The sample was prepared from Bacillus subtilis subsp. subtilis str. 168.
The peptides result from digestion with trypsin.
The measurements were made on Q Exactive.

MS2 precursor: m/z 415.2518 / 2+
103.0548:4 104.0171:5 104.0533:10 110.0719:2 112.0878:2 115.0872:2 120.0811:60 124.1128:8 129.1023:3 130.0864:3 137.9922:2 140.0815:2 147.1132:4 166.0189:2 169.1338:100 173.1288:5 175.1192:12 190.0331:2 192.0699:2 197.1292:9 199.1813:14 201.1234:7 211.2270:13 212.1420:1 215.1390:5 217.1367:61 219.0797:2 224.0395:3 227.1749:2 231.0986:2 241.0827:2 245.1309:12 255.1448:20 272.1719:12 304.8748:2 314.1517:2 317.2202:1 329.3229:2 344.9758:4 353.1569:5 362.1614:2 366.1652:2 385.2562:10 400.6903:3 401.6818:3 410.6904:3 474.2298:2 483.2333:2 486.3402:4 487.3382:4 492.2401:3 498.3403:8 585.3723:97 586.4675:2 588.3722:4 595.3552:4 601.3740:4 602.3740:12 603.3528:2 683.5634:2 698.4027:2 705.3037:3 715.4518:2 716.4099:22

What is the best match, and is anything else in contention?
LMSLLPR (0.99)

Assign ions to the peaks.
immonium M	104.0533
immonium R-NH3	112.0878
SL-CO internal	173.1288
y1+	175.1192
LL-CO internal	199.1813
SL internal	201.1234
a2+	217.1367
MS internal	219.0797
LL internal	227.1749
b2+	245.1309
y2-NH3+	255.1448
y2+	272.1719
b3-H2O+	314.1517
y3+	385.2562
y4+	498.3403
y5+	585.3723
y6-H2O+	698.4027
y6+	716.4099

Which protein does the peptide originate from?
Uncharacterized protein YxjI (yxjI, P94352), residues 58 to 64.

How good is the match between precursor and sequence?
The calculated m/z is 415.2518, so the error is -0.1 ppm.

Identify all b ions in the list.
b2.

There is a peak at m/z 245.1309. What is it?
The identity of the m/z 245.1309 peak is b2+: the first 2 residues (LM), charge 1+.